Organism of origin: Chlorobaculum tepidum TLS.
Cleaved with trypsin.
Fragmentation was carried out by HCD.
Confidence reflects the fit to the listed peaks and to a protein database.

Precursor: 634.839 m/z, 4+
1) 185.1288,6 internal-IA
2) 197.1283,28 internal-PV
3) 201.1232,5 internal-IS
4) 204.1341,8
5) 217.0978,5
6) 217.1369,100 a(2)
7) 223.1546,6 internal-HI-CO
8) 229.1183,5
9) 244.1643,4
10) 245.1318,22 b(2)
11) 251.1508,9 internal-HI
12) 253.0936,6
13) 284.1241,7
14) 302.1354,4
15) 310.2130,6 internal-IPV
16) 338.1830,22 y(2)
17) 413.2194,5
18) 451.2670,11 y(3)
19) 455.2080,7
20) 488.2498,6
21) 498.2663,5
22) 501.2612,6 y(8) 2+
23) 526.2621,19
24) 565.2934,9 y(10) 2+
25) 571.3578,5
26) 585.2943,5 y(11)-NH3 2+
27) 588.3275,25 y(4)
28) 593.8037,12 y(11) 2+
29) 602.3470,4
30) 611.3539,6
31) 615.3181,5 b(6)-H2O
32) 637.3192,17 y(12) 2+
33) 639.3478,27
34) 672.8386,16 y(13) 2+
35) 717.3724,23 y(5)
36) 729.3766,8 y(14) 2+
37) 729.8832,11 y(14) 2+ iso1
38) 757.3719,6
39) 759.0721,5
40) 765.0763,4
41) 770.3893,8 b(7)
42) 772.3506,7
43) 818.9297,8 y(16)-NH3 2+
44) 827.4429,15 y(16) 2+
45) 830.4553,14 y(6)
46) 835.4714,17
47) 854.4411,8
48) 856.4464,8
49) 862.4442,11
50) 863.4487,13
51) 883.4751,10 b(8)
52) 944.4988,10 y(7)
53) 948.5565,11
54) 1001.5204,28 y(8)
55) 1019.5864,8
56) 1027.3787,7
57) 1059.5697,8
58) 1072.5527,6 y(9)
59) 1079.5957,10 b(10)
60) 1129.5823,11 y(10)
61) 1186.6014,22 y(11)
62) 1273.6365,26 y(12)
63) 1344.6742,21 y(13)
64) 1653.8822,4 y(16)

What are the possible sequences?
MISTTVHIPVIASGGAGNLEHLYR
Posterior probability: 99%

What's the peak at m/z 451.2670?
The ion at m/z 451.2670 is y(3), corresponding to the last 3 residues (LYR), charge 1+.

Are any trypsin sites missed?
No site was missed.

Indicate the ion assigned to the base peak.
The identity of the m/z 217.1369 peak is a(2): the first 2 residues (MI), charge 1+, minus CO.

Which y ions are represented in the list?
y2, y3, y4, y5, y6, y7, y8, y9, y10, y11, y12, y13, y14 and y16.